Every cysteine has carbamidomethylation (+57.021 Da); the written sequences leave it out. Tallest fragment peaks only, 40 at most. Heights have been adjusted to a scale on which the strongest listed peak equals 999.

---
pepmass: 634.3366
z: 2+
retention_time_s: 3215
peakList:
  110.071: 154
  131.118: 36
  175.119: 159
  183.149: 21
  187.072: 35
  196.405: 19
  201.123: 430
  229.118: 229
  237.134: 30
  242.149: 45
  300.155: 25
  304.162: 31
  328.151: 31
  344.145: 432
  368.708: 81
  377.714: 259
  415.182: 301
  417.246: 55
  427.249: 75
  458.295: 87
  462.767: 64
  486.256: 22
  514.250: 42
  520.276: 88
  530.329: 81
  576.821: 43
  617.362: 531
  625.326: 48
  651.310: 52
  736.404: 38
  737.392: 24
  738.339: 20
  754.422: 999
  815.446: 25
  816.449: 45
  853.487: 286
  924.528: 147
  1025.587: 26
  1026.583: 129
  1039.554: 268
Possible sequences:
#1 DLDAVHSLLER (confidence 0.99)
Modifications: none
Chemical formula: C54H90N16O19
Calculated monoisotopic mass: 1266.6568 Da
Share of listed intensity explained: 92%
Bonds covered: 10 of 10
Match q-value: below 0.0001
From protein: Glycylpeptide N-tetradecanoyltransferase (SMACR_07452, A0A8S8ZCQ8)
Location: 390-400
Order taken from the database: none
Assignments: y6 754.42 | y5 617.36 | b3 344.15 | a2 201.12 | b4 415.18 | y7 853.49 | y9 1039.55 | y6++ 377.71 | b2 229.12 | y1 175.12 | imm H 110.07 | y8 924.53 | y9++ 520.28 | y6-H2O++ 368.71 | y4 530.33 | y7++ 427.25 | y8++ 462.77 | y3 417.25 | b6 651.31 | parent-H2O++ 625.33 | y10++ 576.82 | b5 514.25 | y6-H2O 736.40 | DA internal 187.07 | y2 304.16 | VH internal 237.13 | LDA internal 300.16 | y6-NH3 737.39 | a5 486.26 | b7 738.34

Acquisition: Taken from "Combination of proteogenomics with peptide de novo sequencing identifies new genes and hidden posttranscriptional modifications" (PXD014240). The sample was obtained from Sordaria macrospora. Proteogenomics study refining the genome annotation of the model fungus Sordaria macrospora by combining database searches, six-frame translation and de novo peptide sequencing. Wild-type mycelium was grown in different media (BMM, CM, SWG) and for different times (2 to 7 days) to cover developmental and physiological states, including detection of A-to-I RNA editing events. Sample details: strain: R19027 (wild type); genotype: wild type; genome: PRJNA391581; material: mycelium; time: 7 days; medium: BMM liquid medium; method: trypsin digestion, pH 8. The peptides result from digestion with trypsin.